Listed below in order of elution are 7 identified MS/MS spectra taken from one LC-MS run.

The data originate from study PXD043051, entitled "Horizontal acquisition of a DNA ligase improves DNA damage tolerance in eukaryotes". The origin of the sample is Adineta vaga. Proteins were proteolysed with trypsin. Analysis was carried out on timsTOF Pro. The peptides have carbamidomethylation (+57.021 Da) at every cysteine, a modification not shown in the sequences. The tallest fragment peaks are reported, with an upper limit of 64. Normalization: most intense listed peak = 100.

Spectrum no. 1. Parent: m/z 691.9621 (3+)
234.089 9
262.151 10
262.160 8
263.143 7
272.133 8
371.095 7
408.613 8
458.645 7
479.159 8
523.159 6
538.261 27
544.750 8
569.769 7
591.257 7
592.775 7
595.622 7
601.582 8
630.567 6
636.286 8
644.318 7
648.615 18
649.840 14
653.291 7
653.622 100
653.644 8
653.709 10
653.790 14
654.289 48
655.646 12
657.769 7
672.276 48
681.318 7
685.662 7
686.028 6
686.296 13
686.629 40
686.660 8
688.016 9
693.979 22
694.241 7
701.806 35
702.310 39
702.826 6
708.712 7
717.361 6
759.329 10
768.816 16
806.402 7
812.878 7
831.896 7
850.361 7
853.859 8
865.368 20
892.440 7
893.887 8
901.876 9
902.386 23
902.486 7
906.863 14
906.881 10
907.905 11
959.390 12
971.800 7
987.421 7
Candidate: DRPGMDMSYRPSDFEDR
Match confidence: fairly confident, 90%
Molecular formula: C85H128N26O31S2
Mass error: -1.7 ppm
Backbone bonds with an ion: 7 of 16
Ions assigned: [(865.368, "y(7)"), (592.775, "y(9)²⁺"), (636.286, "y(10)²⁺"), (701.806, "y(11)²⁺"), (901.876, "y(15)²⁺"), (653.622, "y(16)³⁺"), (272.133, "b(2)"), (672.276, "b(6)"), (653.790, "b(11)²⁺"), (702.310, "y(11)²⁺ 13C")]

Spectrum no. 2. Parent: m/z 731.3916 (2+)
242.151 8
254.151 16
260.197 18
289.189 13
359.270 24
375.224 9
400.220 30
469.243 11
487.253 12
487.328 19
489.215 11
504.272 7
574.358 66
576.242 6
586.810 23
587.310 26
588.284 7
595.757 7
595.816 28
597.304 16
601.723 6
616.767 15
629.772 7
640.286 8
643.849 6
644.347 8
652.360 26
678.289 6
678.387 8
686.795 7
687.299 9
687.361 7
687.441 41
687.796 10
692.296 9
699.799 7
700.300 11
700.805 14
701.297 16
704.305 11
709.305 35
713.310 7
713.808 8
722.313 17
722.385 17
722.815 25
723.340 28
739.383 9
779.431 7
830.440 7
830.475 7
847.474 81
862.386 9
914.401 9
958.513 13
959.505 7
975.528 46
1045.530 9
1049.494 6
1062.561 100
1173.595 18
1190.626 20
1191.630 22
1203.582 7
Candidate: ASLQSQCLSQVLK
Match confidence: confident, 99%
Molecular formula: C61H108N18O21S
Mass error: +2.0 ppm
Backbone bonds with an ion: 10 of 12
Ions assigned: [(260.197, "y(2)"), (359.270, "y(3)"), (487.328, "y(4)"), (574.358, "y(5)"), (687.441, "y(6)"), (847.474, "y(7)"), (975.528, "y(8)"), (1062.561, "y(9)"), (1190.626, "y(10)"), (595.816, "y(10)²⁺"), (652.360, "y(11)²⁺"), (400.220, "b(4)"), (487.253, "b(5)"), (830.440, "y(7)-NH3"), (958.513, "y(8)-NH3"), (1045.530, "y(9)-NH3"), (1173.595, "y(10)-NH3"), (586.810, "y(10)-H2O²⁺"), (587.310, "y(10)-NH3²⁺"), (643.849, "y(11)-NH3²⁺"), (687.361, "y(12)-NH3²⁺"), (254.151, "b(3)-H2O"), (469.243, "b(5)-H2O"), (597.304, "b(6)-H2O"), (722.385, "parent-H2O²⁺"), (242.151, "int LQ"), (489.215, "int SQCL"), (644.347, "y(11)-NH3²⁺ 13C"), (1191.630, "y(10) 13C")]

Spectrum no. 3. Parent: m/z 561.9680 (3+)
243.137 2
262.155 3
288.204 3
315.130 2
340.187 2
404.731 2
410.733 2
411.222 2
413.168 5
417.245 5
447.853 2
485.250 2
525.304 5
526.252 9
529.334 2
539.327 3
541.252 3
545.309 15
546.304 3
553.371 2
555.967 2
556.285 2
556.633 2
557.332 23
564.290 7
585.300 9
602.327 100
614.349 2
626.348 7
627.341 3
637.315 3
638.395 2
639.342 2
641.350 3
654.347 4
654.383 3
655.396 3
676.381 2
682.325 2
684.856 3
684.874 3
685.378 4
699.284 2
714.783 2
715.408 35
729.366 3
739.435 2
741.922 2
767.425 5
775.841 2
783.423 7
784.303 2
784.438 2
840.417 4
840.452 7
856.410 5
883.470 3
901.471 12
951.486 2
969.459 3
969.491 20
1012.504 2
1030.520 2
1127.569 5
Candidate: SDLKLPEGELGQEIR
Match confidence: confident, 99%
Molecular formula: C72H122N20O26
Mass error: -1.0 ppm
Backbone bonds with an ion: 10 of 14
Ions assigned: [(288.204, "y(2)"), (417.245, "y(3)"), (545.309, "y(4)"), (602.327, "y(5)"), (715.408, "y(6)"), (901.471, "y(8)"), (1030.520, "y(9)"), (1127.569, "y(10)"), (564.290, "y(10)²⁺"), (684.874, "y(12)²⁺"), (557.332, "b(5)"), (654.383, "b(6)"), (783.423, "b(7)"), (840.452, "b(8)"), (969.491, "b(9)"), (485.250, "b(9)²⁺"), (585.300, "y(5)-NH3"), (883.470, "y(8)-H2O"), (1012.504, "y(9)-H2O"), (539.327, "b(5)-H2O"), (951.486, "b(9)-H2O"), (529.334, "a(5)"), (555.967, "parent-H2O³⁺"), (243.137, "int EL"), (315.130, "int GQE"), (340.187, "int LPE"), (413.168, "int PEGE"), (526.252, "int PEGEL"), (685.378, "y(12)²⁺ 13C")]

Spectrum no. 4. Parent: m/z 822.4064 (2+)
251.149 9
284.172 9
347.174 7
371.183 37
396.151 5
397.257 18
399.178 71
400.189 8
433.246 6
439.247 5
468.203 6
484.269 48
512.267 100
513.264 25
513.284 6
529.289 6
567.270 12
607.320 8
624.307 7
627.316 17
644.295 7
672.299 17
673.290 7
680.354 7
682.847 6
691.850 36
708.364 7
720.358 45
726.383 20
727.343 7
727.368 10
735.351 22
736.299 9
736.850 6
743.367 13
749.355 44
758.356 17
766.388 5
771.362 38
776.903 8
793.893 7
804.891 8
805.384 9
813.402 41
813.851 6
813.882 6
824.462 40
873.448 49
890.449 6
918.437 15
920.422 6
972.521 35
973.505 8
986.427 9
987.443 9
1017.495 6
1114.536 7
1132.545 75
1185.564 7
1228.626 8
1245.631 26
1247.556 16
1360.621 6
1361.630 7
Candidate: GFGHICVFVDDLHK
Match confidence: confident, 99%
Molecular formula: C75H110N20O20S
Mass error: +3.4 ppm
Backbone bonds with an ion: 13 of 13
Ions assigned: [(284.172, "y(2)"), (397.257, "y(3)"), (627.316, "y(5)"), (726.383, "y(6)"), (873.448, "y(7)"), (972.521, "y(8)"), (1245.631, "y(10)"), (691.850, "y(11)²⁺"), (720.358, "y(12)²⁺"), (793.893, "y(13)²⁺"), (399.178, "b(4)"), (512.267, "b(5)"), (672.299, "b(6)"), (771.362, "b(7)"), (918.437, "b(8)"), (1017.495, "b(9)"), (1132.545, "b(10)"), (1247.556, "b(11)"), (1360.621, "b(12)"), (749.355, "b(13)²⁺"), (708.364, "y(6)-H2O"), (1228.626, "y(10)-NH3"), (682.847, "y(11)-H2O²⁺"), (1114.536, "b(10)-H2O"), (371.183, "a(4)"), (484.269, "a(5)"), (644.295, "a(6)"), (743.367, "a(7)"), (813.402, "parent-H2O²⁺"), (813.882, "parent-NH3²⁺"), (251.149, "int HI"), (468.203, "int GHIC"), (1361.630, "b(12) 13C")]

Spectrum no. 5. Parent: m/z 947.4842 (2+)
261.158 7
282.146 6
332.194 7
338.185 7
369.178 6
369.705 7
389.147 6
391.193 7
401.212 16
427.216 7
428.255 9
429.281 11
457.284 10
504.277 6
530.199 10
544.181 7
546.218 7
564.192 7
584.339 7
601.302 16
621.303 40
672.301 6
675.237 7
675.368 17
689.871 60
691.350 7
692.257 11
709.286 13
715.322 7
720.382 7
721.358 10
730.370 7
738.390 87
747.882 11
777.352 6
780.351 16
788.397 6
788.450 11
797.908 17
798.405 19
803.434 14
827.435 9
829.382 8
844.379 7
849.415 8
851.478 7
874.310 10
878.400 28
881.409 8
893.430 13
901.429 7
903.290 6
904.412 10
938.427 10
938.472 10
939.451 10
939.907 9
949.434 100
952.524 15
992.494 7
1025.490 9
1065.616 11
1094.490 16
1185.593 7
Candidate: WITDPDTLTLPHITDR
Match confidence: confident, 99%
Molecular formula: C85H132N22O27
Mass error: -4.9 ppm
Backbone bonds with an ion: 9 of 15
Ions assigned: [(391.193, "y(3)"), (504.277, "y(4)"), (738.390, "y(6)"), (851.478, "y(7)"), (952.524, "y(8)"), (1065.616, "y(9)"), (689.871, "y(12)²⁺"), (797.908, "y(14)²⁺"), (401.212, "b(3)"), (829.382, "b(7)"), (720.382, "y(6)-H2O"), (721.358, "y(6)-NH3"), (1025.490, "b(9)-H2O"), (938.472, "parent-H2O²⁺"), (798.405, "y(14)²⁺ 13C")]

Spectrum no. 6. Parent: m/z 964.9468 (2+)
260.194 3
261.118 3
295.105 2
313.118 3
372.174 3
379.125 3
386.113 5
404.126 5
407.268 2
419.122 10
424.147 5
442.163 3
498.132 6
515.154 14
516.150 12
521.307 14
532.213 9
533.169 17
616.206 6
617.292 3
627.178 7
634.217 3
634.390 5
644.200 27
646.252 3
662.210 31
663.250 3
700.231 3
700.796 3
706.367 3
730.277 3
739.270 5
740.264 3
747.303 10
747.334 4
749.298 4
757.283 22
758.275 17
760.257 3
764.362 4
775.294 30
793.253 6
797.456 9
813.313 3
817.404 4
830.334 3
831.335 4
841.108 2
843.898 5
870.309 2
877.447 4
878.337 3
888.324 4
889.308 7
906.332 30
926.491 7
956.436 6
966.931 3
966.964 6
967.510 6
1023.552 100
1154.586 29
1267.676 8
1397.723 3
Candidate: ENCEELMPEYLNFIK
Match confidence: confident, 99%
Molecular formula: C85H129N19O28S2
Mass error: +4.9 ppm
Backbone bonds with an ion: 11 of 14
Ions assigned: [(260.194, "y(2)"), (407.268, "y(3)"), (521.307, "y(4)"), (634.390, "y(5)"), (797.456, "y(6)"), (926.491, "y(7)"), (1023.552, "y(8)"), (1154.586, "y(9)"), (1267.676, "y(10)"), (404.126, "b(3)"), (533.169, "b(4)"), (662.210, "b(5)"), (775.294, "b(6)"), (906.332, "b(7)"), (386.113, "b(3)-H2O"), (515.154, "b(4)-H2O"), (644.200, "b(5)-H2O"), (757.283, "b(6)-H2O"), (758.275, "b(6)-NH3"), (888.324, "b(7)-H2O"), (889.308, "b(7)-NH3"), (634.217, "a(5)"), (747.303, "a(6)"), (878.337, "a(7)"), (956.436, "parent-NH3²⁺"), (372.174, "int EEL"), (419.122, "int CEE"), (617.292, "int PEYLN"), (764.362, "int PEYLNF")]

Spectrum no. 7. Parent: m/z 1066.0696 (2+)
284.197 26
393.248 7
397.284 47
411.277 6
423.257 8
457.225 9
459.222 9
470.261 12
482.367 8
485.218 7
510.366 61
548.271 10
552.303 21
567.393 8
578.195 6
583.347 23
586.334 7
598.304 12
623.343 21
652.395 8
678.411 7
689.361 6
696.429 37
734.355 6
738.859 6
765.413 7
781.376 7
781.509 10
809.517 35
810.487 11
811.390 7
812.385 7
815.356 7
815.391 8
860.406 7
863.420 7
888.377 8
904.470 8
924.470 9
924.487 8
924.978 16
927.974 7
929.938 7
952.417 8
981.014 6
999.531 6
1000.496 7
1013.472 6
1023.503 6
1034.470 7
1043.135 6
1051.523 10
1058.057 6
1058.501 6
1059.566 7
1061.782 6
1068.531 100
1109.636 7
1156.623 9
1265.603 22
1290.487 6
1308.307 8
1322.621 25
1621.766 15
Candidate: GIILIGEIGGNAEEAAAEYLK
Match confidence: confident, 99%
Molecular formula: C95H155N23O32
Mass error: +1.8 ppm
Backbone bonds with an ion: 13 of 20
Ions assigned: [(423.257, "y(3)"), (552.303, "y(4)"), (623.343, "y(5)"), (765.413, "y(7)"), (1023.503, "y(9)"), (1265.603, "y(12)"), (1322.621, "y(13)"), (1621.766, "y(16)"), (811.390, "y(16)²⁺"), (924.470, "y(18)²⁺"), (981.014, "y(19)²⁺"), (284.197, "b(3)"), (397.284, "b(4)"), (510.366, "b(5)"), (567.393, "b(6)"), (696.429, "b(7)"), (809.517, "b(8)"), (678.411, "b(7)-H2O"), (482.367, "a(5)"), (924.978, "y(18)²⁺ 13C")]